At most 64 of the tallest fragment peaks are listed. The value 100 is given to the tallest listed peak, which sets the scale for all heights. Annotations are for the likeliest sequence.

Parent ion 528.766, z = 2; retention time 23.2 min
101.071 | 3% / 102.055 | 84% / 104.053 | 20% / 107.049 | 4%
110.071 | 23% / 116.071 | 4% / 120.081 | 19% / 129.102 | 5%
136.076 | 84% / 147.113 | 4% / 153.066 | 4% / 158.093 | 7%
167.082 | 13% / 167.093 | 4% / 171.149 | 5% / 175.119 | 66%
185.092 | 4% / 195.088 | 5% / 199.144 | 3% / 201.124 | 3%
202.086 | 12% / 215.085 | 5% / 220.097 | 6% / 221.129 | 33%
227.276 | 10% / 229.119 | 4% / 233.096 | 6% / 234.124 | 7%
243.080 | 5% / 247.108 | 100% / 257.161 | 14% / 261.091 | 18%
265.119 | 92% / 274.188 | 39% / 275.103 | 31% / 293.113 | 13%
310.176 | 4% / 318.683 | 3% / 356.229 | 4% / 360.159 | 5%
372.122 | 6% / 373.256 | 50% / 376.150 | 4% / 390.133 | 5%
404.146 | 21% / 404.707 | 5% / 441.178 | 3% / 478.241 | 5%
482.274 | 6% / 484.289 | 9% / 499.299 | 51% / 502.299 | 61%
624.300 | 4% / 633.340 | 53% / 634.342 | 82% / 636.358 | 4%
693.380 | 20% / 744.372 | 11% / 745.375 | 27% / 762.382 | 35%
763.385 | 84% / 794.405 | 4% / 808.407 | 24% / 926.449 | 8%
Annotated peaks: 110.07 Imm-H | 120.08 Imm-F | 158.09 y1-NH3 | 175.12 y1 | 221.13 a2 | 318.68 y5 2+ | 404.71 y7 2+ | 478.24 y8 2+ | 482.27 y4-NH3 | 499.30 y4 | 636.36 y5 | 693.38 y6 | 808.41 y7
Hits:
1. TFDGHPNLR	99%
Modified residues: none; Share of listed intensity explained: 20%; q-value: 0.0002; Measured neutral mass: 1055.517 Da; Cleavage: one end was not made by the enzyme; Order taken from the database: P6-L8

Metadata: The protease used was trypsin. The technique used to fragment the peptides was HCD.